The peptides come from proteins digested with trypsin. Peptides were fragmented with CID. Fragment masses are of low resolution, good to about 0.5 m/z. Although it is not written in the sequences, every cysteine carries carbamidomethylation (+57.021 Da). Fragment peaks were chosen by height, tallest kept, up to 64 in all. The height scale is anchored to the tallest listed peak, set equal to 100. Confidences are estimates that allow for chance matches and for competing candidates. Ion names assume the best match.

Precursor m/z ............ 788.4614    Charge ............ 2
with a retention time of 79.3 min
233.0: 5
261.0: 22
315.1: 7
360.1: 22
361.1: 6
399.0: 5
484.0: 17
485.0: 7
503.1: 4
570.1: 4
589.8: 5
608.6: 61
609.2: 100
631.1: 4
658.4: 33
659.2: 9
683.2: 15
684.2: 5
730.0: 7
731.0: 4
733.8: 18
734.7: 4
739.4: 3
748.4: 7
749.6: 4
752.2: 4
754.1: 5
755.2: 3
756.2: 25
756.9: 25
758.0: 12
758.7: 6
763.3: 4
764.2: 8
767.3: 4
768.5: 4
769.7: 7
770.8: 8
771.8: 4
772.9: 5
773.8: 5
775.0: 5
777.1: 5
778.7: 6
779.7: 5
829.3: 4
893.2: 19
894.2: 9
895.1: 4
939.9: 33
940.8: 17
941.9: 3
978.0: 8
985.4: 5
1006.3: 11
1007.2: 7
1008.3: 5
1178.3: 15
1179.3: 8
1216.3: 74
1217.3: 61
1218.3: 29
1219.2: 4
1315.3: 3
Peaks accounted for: y5 (503.1), y6 (631.1), y8 (893.2), y9 (1006.3), y11 (1216.3), y11²⁺ (609.2), y12²⁺ (658.4), b2 (261.0), b3 (360.1), b5 (570.1), b6 (683.2), a2 (233.0), b3 iso1 (361.1), b6 iso1 (684.2), y8 iso1 (894.2), y9 iso1 (1007.2), y11 iso1 (1217.3)
ID: FLVPIIYVQDAVAK (prob. 99%)
Share of listed intensity explained: 47%; Backbone bonds with an ion: 6 of 13; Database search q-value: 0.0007; Neutral mass: 1574.908 Da; Stretches of unproven order: F1-L2, P4-I5, Y7-V8, D10-K14